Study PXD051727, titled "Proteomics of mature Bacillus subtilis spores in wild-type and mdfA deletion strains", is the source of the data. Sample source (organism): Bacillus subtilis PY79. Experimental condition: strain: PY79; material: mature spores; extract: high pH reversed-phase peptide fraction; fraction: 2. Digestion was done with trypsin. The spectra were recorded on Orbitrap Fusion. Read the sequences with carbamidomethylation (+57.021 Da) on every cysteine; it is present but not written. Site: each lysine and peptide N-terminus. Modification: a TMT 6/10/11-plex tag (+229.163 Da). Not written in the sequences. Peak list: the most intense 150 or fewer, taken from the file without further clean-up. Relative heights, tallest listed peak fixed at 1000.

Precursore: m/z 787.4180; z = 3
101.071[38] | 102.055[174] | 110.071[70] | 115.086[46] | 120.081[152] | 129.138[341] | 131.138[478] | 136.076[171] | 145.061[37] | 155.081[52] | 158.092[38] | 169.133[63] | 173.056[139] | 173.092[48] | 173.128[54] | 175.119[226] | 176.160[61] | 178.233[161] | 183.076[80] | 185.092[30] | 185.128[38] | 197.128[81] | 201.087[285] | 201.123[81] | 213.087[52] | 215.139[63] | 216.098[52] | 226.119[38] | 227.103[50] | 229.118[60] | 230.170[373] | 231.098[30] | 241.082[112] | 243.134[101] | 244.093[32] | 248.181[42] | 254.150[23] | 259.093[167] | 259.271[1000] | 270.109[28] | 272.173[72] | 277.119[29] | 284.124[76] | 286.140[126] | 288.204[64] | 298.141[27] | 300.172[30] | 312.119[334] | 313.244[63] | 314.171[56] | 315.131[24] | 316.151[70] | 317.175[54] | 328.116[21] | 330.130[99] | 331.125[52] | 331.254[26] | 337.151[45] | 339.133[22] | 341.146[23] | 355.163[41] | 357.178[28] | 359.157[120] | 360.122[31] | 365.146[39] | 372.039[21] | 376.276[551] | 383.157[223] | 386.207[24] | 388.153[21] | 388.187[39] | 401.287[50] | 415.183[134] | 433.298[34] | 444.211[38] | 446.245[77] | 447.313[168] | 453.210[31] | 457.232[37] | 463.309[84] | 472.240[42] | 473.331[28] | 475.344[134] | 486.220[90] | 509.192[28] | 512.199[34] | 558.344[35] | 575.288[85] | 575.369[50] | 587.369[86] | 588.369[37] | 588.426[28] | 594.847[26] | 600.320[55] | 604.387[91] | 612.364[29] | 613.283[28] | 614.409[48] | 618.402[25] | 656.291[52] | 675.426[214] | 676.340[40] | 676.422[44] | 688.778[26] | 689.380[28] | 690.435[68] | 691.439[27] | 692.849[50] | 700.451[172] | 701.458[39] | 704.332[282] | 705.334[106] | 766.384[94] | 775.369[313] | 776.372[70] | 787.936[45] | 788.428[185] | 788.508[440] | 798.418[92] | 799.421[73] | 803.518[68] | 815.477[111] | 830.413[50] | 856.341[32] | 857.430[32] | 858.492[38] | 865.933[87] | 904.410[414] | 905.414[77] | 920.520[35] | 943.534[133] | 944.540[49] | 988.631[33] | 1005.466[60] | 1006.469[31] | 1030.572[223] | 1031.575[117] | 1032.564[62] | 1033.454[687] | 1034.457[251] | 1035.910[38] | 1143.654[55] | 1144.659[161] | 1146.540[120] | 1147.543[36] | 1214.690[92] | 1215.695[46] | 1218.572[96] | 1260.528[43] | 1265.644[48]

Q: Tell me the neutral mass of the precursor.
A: 2359.232 Da [(m/z − 1.00728) × 3].

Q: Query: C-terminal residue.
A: Arginine (R).

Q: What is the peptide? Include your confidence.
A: TDEEAEELALSQDLWLLR (prob. 90%)

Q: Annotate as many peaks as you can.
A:
- 1033.454: b7
- 131.138: reporter
- 904.410: b6
- 230.170: tag ion
- 129.138: reporter
- 312.119: EEA-H2O internal
- 775.369: b5
- 704.332: b4
- 1034.457: b7 isotope
- 175.119: y1
- 1030.572: y8
- 102.055: immonium E
- 700.451: y5
- 943.534: y7
- 1146.540: b8
- 1031.575: y8 isotope
- 815.477: y6
- 705.334: b4 isotope
- 330.130: EEA internal
- 1214.690: y10
- 587.369: y4
- 575.288: b3
- 905.414: b6 isotope
- 446.245: b2
- 776.372: b5 isotope
- 288.204: y2
- 314.171: ELA internal
- 1143.654: y9
- 331.125: SQD internal
- 401.287: y3
- 944.540: y7 isotope
- 1215.695: y10 isotope
- 676.340: a4
- 701.458: y5 isotope
- 101.071: immonium Q
- 444.211: LSQD internal
- 158.092: y1-NH3
- 588.369: y4 isotope
- 1147.543: b8 isotope
- 357.178: QDL internal

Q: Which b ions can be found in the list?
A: b2, b3, b4, b5, b6, b7 and b8.

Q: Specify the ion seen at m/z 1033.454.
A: m/z 1033.454 is due to b7, that is, the first 7 residues (TDEEAEE), charge 1+.